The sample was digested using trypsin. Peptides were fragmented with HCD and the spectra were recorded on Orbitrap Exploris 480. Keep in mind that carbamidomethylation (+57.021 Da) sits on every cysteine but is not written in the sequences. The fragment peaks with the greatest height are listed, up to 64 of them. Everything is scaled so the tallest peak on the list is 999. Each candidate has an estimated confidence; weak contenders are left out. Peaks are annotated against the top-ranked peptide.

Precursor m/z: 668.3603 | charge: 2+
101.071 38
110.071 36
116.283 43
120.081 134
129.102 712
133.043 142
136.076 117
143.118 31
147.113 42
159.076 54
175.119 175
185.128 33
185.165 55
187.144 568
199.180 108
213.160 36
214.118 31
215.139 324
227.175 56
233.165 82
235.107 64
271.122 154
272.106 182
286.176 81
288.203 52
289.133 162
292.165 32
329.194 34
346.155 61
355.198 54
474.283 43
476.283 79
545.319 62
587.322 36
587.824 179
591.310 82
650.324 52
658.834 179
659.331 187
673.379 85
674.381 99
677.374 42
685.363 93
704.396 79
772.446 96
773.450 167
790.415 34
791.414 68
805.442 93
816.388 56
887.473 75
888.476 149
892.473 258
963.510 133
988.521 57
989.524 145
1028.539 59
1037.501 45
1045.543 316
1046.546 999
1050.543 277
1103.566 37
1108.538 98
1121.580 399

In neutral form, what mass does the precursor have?
It is 1334.706 Da, since (m/z − 1.00728) × 2 gives that value.

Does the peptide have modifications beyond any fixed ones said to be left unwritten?
No modification to report.

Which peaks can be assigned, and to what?
mz,ion
175.119,y1
187.144,a2
215.139,b2
286.176,b3
288.203,y2
355.198,b4-18
476.283,y4
591.310,y5
704.396,y6
805.442,y7
892.473,y8
963.510,y9
1050.543,y10
1103.566,y11-18
1121.580,y11

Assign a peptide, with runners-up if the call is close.
TLASASTLDTSIR 99%